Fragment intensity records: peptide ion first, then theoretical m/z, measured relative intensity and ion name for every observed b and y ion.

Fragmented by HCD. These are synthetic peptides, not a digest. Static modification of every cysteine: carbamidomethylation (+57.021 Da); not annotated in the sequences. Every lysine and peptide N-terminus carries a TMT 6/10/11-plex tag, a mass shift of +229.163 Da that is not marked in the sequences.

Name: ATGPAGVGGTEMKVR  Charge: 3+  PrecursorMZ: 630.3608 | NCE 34
  175.12 : 68 y_1
  274.19 : 6 y_2
  301.21 : 52 b_1
  316.23 : 3 y_3(2+)
  381.75 : 21 y_4(2+)
  402.26 : 30 b_2
  446.27 : 3 y_5(2+)
  459.28 : 85 b_3
  496.79 : 4 y_6(2+)
  525.30 : 6 y_7(2+)
  553.81 : 15 y_8(2+)
  556.33 : 4 b_4
  603.35 : 7 y_9(2+)
  627.37 : 28 b_5
  631.86 : 15 y_10(2+)
  667.38 : 5 y_11(2+)
  684.39 : 100 b_6
  715.90 : 29 y_12(2+)
  744.41 : 31 y_13(2+)
  762.49 : 12 y_4
  783.46 : 17 b_7
  794.94 : 33 y_14(2+)
  808.45 : 11 b_13(2+)
  840.48 : 9 b_8
  857.98 : 19 b_14(2+)
  891.53 : 9 y_5
  897.50 : 7 b_9
  992.58 : 6 y_6
  998.55 : 3 b_10
  1049.60 : 16 y_7
  1106.62 : 69 y_8
  1127.59 : 6 b_11
  1205.69 : 10 y_9
  1258.63 : 5 b_12
  1262.71 : 24 y_10
  1333.75 : 15 y_11
  1430.80 : 9 y_12
  1487.82 : 6 y_13

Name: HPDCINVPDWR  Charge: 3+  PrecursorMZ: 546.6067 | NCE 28
  175.12 : 10 y_1
  287.14 : 17 y_4(2+)
  290.16 : 21 b_3(2+)
  336.68 : 1 y_5(2+)
  361.20 : 92 y_2
  367.23 : 37 b_1
  370.17 : 70 b_4(2+)
  426.72 : 23 b_5(2+)
  476.23 : 5 y_3
  483.74 : 100 b_6(2+)
  533.27 : 27 b_7(2+)
  573.28 : 79 y_4
  579.31 : 14 b_3
  636.30 : 5 y_10(2+)
  639.31 : 2 b_9(2+)
  672.35 : 13 y_5
  739.34 : 17 b_4
  786.39 : 34 y_6
  852.42 : 6 b_5
  899.47 : 4 y_7
  966.47 : 8 b_6
  1059.50 : 3 y_8
  1065.53 : 3 b_7

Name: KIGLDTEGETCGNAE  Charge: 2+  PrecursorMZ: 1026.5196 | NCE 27
  219.10 : 3 y_2
  333.14 : 2 y_3
  390.16 : 2 y_4
  550.19 : 12 y_5
  587.43 : 16 b_1
  608.37 : 13 b_7(2+)
  636.88 : 4 b_8(2+)
  651.24 : 11 y_6
  700.51 : 11 b_2
  701.40 : 21 b_9(2+)
  751.93 : 18 b_10(2+)
  757.53 : 2 b_3
  831.94 : 32 b_11(2+)
  837.30 : 6 y_8
  860.45 : 23 b_12(2+)
  870.62 : 6 b_4
  917.47 : 100 b_13(2+)
  952.99 : 89 b_14(2+)
  985.64 : 34 b_5
  1067.39 : 9 y_10
  1086.69 : 5 b_6
  1215.73 : 15 b_7
  1272.76 : 4 b_8
  1401.80 : 13 b_9
  1502.85 : 6 b_10

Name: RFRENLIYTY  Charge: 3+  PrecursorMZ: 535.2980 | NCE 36
  182.08 : 60 y_1
  283.13 : 26 y_2
  345.22 : 6 b_3(2+)
  386.27 : 4 b_1
  409.75 : 4 b_4(2+)
  466.77 : 53 b_5(2+)
  523.31 : 100 b_6(2+)
  579.85 : 99 b_7(2+)
  661.38 : 46 b_8(2+)
  711.91 : 3 b_9(2+)
  932.53 : 2 b_5
  1045.61 : 4 b_6
  1158.69 : 4 b_7